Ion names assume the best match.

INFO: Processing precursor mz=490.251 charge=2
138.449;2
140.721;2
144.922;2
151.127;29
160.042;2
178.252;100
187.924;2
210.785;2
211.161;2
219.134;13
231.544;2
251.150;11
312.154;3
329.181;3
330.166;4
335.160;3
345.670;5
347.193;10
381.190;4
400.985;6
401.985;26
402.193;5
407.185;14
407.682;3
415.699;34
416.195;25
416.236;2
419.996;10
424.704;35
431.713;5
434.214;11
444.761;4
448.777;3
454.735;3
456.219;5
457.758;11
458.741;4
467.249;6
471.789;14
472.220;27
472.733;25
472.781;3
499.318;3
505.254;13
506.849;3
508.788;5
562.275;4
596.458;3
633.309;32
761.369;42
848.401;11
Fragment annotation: {"y2": 219.13, "y3": 347.19, "y8++": 454.74, "b4": 434.21, "b5": 505.25, "b6": 633.31, "b7": 761.37, "b7++": 381.19, "b8": 848.40, "b8++": 424.70, "y3-H2O": 329.18, "y3-NH3": 330.17, "b8-H2O++": 415.70, "b8-NH3++": 416.20, "int(PQHAQ)": 562.28}
Peptide call: APQHAQQSI (secure, 99%)
Modifications: none
Bond coverage: 6 of 8
From protein: Cyclin-A2 (CCNA2, P20248)
Observed mass: 978.487 Da

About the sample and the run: The sample material stems from Homo sapiens. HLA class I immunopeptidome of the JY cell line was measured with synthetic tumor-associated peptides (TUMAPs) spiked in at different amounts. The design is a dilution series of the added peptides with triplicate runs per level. Experimental condition: strain: JY cell line. Proteolytic digestion was not part of the sample preparation. Fragmentation = CID.